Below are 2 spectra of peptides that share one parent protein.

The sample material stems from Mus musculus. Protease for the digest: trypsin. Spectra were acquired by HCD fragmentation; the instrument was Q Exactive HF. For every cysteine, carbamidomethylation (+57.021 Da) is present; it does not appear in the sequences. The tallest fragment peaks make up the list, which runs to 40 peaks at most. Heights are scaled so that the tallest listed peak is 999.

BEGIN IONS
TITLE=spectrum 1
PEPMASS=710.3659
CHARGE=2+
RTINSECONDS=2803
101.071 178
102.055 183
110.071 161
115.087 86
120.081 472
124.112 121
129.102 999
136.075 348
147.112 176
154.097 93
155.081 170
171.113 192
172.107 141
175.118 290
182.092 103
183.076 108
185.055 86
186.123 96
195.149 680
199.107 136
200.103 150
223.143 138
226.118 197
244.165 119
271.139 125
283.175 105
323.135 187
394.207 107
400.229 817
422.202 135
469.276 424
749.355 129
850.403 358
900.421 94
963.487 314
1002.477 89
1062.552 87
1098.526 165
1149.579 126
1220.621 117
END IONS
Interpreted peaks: {"175.118": "y(1) +R", "400.229": "y(3) +PQ", "749.355": "y(6) +FSD", "850.403": "y(7) +T", "963.487": "y(8) +I", "1062.552": "y(9) +V", "1149.579": "y(10) +S", "1220.621": "y(11) +A", "200.103": "b(2) +QA", "271.139": "b(3) +A", "182.092": "b(2)-H2O", "183.076": "b(2)-NH3", "1002.477": "b(10)-H2O", "101.071": "a(1)", "172.107": "a(2)", "226.118": "internal PQ", "120.081": "imm. F"}
Peptide matches:
  QAASVITFSDPQR, probability 0.99

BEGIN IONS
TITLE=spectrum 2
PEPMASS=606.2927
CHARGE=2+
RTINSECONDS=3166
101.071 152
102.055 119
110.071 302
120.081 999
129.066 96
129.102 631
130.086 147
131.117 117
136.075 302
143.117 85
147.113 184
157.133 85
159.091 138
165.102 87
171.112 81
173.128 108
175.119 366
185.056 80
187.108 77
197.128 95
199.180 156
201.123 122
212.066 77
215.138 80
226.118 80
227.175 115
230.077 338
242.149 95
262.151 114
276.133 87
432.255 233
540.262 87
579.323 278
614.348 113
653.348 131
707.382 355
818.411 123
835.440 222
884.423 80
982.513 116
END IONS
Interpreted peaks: {"175.119": "y(1) +R", "262.151": "y(2) +S", "432.255": "y(4) +GL", "579.323": "y(5) +F", "707.382": "y(6) +Q", "835.440": "y(7) +Q", "982.513": "y(8) +F", "230.077": "b(2) +DN", "818.411": "y(7)-NH3", "540.262": "y(9)-NH3++", "212.066": "b(2)-H2O", "143.117": "internal GL-CO", "171.112": "internal GL", "173.128": "internal LS-CO", "201.123": "internal LS", "276.133": "internal FQ", "101.071": "imm. Q", "120.081": "imm. F"}
Peptide matches:
  DNFQQFGLSR, probability 0.99

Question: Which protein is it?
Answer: Centrosomal protein of 152 kDa (Cep152, A2AUM9).